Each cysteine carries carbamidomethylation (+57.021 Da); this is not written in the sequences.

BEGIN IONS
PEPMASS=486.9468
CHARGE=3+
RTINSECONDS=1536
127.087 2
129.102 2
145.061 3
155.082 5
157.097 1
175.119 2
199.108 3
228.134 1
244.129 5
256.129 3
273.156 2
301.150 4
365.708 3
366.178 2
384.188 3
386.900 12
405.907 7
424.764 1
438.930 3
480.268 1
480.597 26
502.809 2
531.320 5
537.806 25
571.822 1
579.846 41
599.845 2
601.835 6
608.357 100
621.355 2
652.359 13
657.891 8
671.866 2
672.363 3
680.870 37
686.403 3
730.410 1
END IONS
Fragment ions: 175.119 is y(1), 480.268 is y(4), 424.764 is y(7)^2+, 502.809 is y(9)^2+, 531.320 is y(10)^2+, 579.846 is y(11)^2+, 608.357 is y(12)^2+, 405.907 is y(12)^3+, 657.891 is y(13)^2+, 438.930 is y(13)^3+, 686.403 is y(14)^2+, 145.061 is b(2), 244.129 is b(3), 301.150 is b(4), 599.845 is y(12)-17^2+, 273.156 is a(4), 127.087 is int GP-28, 129.102 is int GV-28, 155.082 is int GP, 157.097 is int GV
Interpretation: SGVGPGGVIRVPAHR (secure)
Modifications: none
Observed mass: 1457.819 Da
Residues the ladder does not order: G7-V8, I9-V11, P12-H14

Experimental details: Sample details: run type: standard. Frag. method: HCD. The peptides are synthetic standards.